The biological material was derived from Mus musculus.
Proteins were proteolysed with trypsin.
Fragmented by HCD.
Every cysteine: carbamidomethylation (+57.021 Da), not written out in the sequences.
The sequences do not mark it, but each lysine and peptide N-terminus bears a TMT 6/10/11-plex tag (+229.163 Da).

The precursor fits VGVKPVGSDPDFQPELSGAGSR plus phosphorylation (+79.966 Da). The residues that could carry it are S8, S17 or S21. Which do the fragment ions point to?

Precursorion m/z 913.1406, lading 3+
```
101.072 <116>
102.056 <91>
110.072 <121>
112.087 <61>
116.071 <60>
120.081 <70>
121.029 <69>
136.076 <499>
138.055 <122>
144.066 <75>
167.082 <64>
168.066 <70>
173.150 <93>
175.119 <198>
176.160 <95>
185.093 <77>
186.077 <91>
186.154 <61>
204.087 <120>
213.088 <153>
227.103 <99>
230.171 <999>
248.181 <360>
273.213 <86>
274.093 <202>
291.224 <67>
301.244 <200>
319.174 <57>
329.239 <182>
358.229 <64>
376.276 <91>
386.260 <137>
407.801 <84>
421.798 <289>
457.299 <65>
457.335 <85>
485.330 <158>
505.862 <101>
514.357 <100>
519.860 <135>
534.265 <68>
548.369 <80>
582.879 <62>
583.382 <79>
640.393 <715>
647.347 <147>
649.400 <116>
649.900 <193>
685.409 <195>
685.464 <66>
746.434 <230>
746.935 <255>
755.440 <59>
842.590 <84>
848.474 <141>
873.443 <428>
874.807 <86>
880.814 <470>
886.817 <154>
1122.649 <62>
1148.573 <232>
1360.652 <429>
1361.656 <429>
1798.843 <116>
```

The fragment evidence, y9+ at 873.443, y11+ at 1148.573 and y13+ at 1360.652, agrees with S8 but not with S17. Evidence: y9+ at 873.443, y11+ at 1148.573 and y13+ at 1360.652. Fits S8. Does not fit S21. S8 carries the modification: VGVKPVGS(ph)DPDFQPELSGAGSR.

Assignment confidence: secure
Fragment assignments: 230.171 cleaved tag, 640.393 b9-H3PO4++, 1361.656 y13+ isotope, 1360.652 y13+, 873.443 y9+, 421.798 b4++, 746.935 b11-H3PO4++ isotope, 1148.573 y11+, 746.434 b11-H3PO4++, 301.244 a1+, 175.119 y1+, 329.239 b1+, 485.330 b3+, 647.347 y7+, 386.260 b2+, 519.860 b6++, 101.072 imm. Q, 514.357 int GVK, 102.056 imm. E, 457.335 a3+, 842.590 b4+, 548.369 b7++, 583.382 b8-H3PO4++ isotope, 120.081 imm. F, 534.265 y6+, 582.879 b8-H3PO4++, 112.087 imm. R-NH3, 319.174 y3+